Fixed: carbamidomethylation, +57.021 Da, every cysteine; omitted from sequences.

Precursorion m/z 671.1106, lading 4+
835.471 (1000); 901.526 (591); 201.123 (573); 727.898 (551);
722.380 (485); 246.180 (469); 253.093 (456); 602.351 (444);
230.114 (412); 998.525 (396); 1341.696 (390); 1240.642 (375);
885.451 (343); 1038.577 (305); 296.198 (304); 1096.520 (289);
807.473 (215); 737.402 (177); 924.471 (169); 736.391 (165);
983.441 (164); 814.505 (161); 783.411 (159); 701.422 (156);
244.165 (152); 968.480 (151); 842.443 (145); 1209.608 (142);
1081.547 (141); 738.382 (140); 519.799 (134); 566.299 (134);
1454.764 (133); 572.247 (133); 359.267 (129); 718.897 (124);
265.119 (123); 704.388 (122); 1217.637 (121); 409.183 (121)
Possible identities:
1. ISLIHDGVYTQLTSDHSLVNELVK (0.99)
Modified residues: none; Elemental formula: C119H193N31O39; Theoretical neutral mass: 2680.4072 Da; Precursor mass error: +2.3 ppm; Bonds covered: 14 of 23; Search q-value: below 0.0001; From protein: protein-serine/threonine phosphatase (IGS65_005505, A0AAX1K4X2); Taxon: Streptococcus mutans; Order taken from the database: I1-S2, L3-G7, T10-Q11, S14-D15, N20-E21, V23-K24
Peak labels: 835.47 is b8 | 901.53 is y8 | 201.12 is b2 | 727.90 is y13++ | 246.18 is y2 | 253.09 is int HD | 602.35 is y5 | 230.11 is int TQ | 998.53 is b9 | 1341.70 is y12 | 1240.64 is y11 | 1038.58 is y9 | 296.20 is b3-H2O | 807.47 is a8 | 736.39 is b7 | 814.51 is y7 | 783.41 is y14-NH3++ | 701.42 is y6 | 842.44 is y15++ | 1209.61 is b11-H2O | 1081.55 is b10-H2O | 519.80 is y9++ | 1454.76 is y13 | 359.27 is y3 | 718.90 is y13-H2O++ | 265.12 is int YT | 409.18 is int HDGV

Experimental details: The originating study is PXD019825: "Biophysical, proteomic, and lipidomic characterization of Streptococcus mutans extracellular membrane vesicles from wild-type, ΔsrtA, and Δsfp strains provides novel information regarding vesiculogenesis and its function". The sample material stems from Streptococcus mutans serotype C. The sample: material: cytoplasmic membrane; medium: Terleckyj defined medium; genotype: srtA deletion. Proteolysis: trypsin. Analysis was carried out on Q Exactive HF.